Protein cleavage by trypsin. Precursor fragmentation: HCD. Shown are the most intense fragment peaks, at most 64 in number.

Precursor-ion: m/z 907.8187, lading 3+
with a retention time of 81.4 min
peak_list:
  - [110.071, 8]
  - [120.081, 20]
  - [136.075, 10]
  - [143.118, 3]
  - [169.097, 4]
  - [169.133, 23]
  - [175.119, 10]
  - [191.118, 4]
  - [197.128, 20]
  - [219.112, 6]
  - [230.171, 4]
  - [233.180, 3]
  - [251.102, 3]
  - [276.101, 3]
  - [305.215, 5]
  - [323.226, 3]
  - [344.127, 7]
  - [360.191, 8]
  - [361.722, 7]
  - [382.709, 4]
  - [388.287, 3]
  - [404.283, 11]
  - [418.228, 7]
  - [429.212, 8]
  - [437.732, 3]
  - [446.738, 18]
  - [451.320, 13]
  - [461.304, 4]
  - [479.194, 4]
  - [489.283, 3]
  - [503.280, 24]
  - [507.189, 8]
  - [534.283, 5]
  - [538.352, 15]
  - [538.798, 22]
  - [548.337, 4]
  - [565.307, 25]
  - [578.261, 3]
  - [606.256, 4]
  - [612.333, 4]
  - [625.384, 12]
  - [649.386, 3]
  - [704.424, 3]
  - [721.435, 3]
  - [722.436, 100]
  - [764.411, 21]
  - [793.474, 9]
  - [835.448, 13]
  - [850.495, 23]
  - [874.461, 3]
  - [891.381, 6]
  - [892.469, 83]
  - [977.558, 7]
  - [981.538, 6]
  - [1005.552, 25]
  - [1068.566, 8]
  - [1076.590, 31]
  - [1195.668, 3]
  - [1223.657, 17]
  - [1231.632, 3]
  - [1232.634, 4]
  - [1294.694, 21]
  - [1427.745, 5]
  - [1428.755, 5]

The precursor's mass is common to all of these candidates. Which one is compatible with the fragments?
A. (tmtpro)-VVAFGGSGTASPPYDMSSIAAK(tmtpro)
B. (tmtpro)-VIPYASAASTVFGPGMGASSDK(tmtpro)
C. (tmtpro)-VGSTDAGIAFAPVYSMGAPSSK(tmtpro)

C, sequence (tmtpro)-VGSTDAGIAFAPVYSMGAPSSK(tmtpro). b and y ions matched: 2 for A, 2 for B and 22 for C.

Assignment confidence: high
Peak annotations: {"451.320": "y(1)", "538.352": "y(2)", "625.384": "y(3)", "722.436": "y(4)", "361.722": "y(4) 2+", "793.474": "y(5)", "850.495": "y(6)", "981.538": "y(7)", "1068.566": "y(8)", "1231.632": "y(9)", "1427.745": "y(11)", "404.283": "b(1)", "461.304": "b(2)", "548.337": "b(3)", "649.386": "b(4)", "764.411": "b(5)", "835.448": "b(6)", "892.469": "b(7)", "1005.552": "b(8)", "1076.590": "b(9)", "1223.657": "b(10)", "1294.694": "b(11)", "704.424": "y(4)-H2O", "874.461": "b(7)-H2O", "977.558": "a(8)", "1195.668": "a(10)", "169.097": "internal AP", "169.133": "internal PV-CO", "191.118": "internal AF-CO", "197.128": "internal PV", "219.112": "internal AF", "251.102": "internal YS", "276.101": "internal SMG", "360.191": "internal PVY", "578.261": "internal PVYSM", "120.081": "immonium F", "136.075": "immonium Y", "305.215": "cleaved tag", "1232.634": "y(9) isotope", "1428.755": "y(11) isotope"}